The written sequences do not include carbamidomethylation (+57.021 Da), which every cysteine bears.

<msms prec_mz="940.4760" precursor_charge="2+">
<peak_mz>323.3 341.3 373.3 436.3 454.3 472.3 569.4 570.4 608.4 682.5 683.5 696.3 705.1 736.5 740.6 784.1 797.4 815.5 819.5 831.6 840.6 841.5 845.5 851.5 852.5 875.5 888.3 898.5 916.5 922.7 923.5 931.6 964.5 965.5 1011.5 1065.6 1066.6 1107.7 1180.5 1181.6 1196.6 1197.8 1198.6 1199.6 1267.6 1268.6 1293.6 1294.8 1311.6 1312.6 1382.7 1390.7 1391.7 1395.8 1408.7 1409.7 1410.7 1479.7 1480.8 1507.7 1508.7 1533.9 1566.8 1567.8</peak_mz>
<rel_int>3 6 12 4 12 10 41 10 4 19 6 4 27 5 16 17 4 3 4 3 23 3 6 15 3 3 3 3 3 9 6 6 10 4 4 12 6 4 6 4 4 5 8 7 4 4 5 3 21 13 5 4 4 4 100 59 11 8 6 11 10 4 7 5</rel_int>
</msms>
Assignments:
608.4	y5
736.5	y6 +Q
851.5	y7 +D
964.5	y8 +L
1065.6	y9 +T
1196.6	y10 +M
1311.6	y11 +D
1408.7	y12 +P
705.1	y12++
1479.7	y13 +A
740.6	y13++
1566.8	y14 +S
784.1	y14++
840.6	y15++ +L
472.3	b5
569.4	b6 +P
815.5	b8 +DM
916.5	b9 +T
1293.6	y11-H2O
1390.7	y12-H2O
1391.7	y12-NH3
454.3	b5-H2O
797.4	b8-H2O
898.5	b9-H2O
1011.5	b10-H2O
373.3	a4
931.6	precursor-H2O++
570.4	b6 13C
852.5	y7 13C
965.5	y8 13C
1066.6	y9 13C
1294.8	y11-H2O 13C
1312.6	y11 13C
1409.7	y12 13C
1480.8	y13 13C
1567.8	y14 13C
Candidate: SLLSAPDMTLDQNFSLK, 99%
Elemental formula: C82H134N20O28S; Precursor mass error: -1.2 ppm; Intensity explained: 75%; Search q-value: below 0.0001; Neutral mass: 1878.937 Da

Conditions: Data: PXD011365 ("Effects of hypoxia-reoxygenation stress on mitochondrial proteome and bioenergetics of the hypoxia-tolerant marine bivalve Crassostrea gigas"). Species of origin: Magallana gigas. Sample details: material: gill mitochondria; extract: phosphoprotein-enriched mitochondrial proteins. Digestion was done with trypsin. Low-resolution MS/MS; allow 0.5 m/z on fragment masses.